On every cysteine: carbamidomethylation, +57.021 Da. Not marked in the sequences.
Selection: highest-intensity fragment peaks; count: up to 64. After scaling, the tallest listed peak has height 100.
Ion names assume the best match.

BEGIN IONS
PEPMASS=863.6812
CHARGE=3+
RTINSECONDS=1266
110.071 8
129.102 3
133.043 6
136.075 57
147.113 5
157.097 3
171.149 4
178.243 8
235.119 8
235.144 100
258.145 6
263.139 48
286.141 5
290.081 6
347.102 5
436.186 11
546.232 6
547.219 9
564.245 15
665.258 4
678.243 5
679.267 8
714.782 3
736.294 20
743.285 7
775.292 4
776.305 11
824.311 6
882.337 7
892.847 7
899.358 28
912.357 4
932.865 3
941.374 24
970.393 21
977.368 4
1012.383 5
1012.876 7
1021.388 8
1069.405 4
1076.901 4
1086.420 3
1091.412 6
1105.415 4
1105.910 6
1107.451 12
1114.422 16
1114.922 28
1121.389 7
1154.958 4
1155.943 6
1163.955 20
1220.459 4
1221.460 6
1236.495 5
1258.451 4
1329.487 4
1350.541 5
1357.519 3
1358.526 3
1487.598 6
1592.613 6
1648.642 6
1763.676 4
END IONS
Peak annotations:
147.11 y1 +K
436.19 y3 +CE
564.25 y4 +Q
679.27 y5 +D
736.29 y6 +G
899.36 y7 +Y
970.39 y8 +A
1107.45 y9 +H
1236.50 y10 +E
1350.54 y11 +N
1487.60 y12 +H
824.31 y13(2+) +C
892.85 y14(2+) +H
941.37 y15(2+) +P
1021.39 y16(2+) +C
1114.42 y18(2+) +GE
743.29 y18(3+)
1163.96 y19(2+) +V
776.31 y19(3+)
263.14 b2 +YV
129.10 y1-H2O
258.15 y2-H2O
546.23 y4-H2O
547.22 y4-NH3
882.34 y7-NH3
932.87 y15-NH3(2+)
1012.38 y16-H2O(2+)
1012.88 y16-NH3(2+)
1076.90 y17-H2O(2+)
1105.42 y18-H2O(2+)
1105.91 y18-NH3(2+)
1154.96 y19-H2O(2+)
235.14 a2
157.10 VG internal
235.12 PH internal
286.14 VGE internal
290.08 EC internal
347.10 GEC internal
775.29 PHCHNE internal
110.07 Imm-H
133.04 Imm-C(cam)
136.08 Imm-Y
1114.92 y18(2+) M+1
Putative IDs:
* YVVGECPHCHNEHAYGDQCEK | 99%
PTMs: only the fixed ones; Chemical formula: C107H153N33O37S3; Mass error: -1.9 ppm; Matched intensity: 85%; Bond coverage: 17 of 20; Source protein: Methionine--tRNA ligase (metG, A0A2M8TIC0); Species: Prevotella intermedia; Neutral mass: 2588.022 Da; Stretches of unproven order: Y1-V2, G4-E5, C19-E20

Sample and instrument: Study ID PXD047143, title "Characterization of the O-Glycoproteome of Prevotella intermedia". Taxonomy: Prevotella intermedia ATCC 25611 = DSM 20706. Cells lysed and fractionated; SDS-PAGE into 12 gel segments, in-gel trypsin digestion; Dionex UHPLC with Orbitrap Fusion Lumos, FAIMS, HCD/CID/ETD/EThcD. Conditions of this sample: strain: ATCC 25611. The enzyme used for digestion was trypsin. MS/MS on Orbitrap Fusion Lumos, fragmentation by HCD.